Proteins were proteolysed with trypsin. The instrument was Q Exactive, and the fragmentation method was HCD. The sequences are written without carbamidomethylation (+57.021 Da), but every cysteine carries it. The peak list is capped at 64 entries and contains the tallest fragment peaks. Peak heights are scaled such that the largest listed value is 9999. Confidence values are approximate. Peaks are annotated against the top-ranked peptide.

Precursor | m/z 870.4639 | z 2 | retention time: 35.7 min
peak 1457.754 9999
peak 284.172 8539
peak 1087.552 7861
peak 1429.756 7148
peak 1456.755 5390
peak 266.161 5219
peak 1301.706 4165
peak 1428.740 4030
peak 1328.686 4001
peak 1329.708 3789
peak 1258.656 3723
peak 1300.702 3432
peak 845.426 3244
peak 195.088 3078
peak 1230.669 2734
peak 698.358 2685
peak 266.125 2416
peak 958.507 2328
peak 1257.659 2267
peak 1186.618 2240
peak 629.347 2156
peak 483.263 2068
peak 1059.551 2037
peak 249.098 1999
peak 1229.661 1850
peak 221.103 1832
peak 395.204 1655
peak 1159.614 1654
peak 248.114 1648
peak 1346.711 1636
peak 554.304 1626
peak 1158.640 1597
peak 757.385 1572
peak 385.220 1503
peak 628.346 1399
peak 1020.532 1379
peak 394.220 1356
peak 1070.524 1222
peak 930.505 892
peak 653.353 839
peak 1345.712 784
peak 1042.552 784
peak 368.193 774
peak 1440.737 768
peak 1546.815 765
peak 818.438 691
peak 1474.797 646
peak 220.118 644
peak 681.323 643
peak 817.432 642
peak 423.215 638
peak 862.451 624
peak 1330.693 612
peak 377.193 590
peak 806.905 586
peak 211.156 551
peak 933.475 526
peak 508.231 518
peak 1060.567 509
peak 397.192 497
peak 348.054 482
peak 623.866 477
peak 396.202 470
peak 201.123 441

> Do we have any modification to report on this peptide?
No, none.

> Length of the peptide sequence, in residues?
Number of residues: 15.

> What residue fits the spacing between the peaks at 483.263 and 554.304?
Subtraction gives 71.041, which matches the residue mass of alanine (A) (71.037).

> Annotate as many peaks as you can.
266.161 y2-H2O
284.172 y2
368.193 b3-NH3
385.220 b3
394.220 y3-H2O
395.204 y3-NH3
423.215 b7++
483.263 y4
554.304 y5
681.323 b6-NH3
698.358 b6
817.432 a7
845.426 b7
958.507 b8
1059.551 a9
1070.524 b9-NH3
1087.552 b9
1186.618 b10
1229.661 a11
1230.669 a11 M+1
1257.659 b11
1300.702 a12
1301.706 a12 M+1
1328.686 b12
1456.755 b13

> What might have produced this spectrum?
1. RVENAQFLEVAAQHK 0.99

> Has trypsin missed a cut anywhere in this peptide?
Missed sites: 1, after R1.

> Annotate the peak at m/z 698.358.
m/z 698.358, ion b6, the first 6 residues (RVENAQ), charge 1+.